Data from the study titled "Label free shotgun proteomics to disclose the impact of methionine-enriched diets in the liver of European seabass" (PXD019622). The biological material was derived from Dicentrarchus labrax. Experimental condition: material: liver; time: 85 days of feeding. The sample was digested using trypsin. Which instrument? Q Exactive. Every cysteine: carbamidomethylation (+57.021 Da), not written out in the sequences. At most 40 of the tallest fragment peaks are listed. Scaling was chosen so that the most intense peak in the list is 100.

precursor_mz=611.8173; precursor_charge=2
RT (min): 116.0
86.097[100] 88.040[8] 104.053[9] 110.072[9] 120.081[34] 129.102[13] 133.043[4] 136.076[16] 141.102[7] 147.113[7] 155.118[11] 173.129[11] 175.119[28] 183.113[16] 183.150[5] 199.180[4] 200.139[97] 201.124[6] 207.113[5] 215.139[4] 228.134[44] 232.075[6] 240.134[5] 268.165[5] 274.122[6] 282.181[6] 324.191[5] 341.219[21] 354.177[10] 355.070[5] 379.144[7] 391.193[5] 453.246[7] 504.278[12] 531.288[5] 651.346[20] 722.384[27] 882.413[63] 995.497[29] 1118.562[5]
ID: NLICAFLTDR - leaning, 65%; alternatively NIICAFLTDR - doubtful, 30%
Precursor neutral mass: 1221.620 Da
Matched peaks (first sequence): imm L/I at 86.097 | imm D at 88.040 | imm F at 120.081 | imm C(cam) at 133.043 | y1 at 175.119 | a2 at 200.139 | internal LT at 215.139 | b2 at 228.134 | internal CA at 232.075 | internal IC at 274.122 | b3-NH3 at 324.191 | b3 at 341.219 | internal CAF at 379.144 | y3 at 391.193 | y4 at 504.278 | y5 at 651.346 | y6 at 722.384 | y7 at 882.413 | y8 at 995.497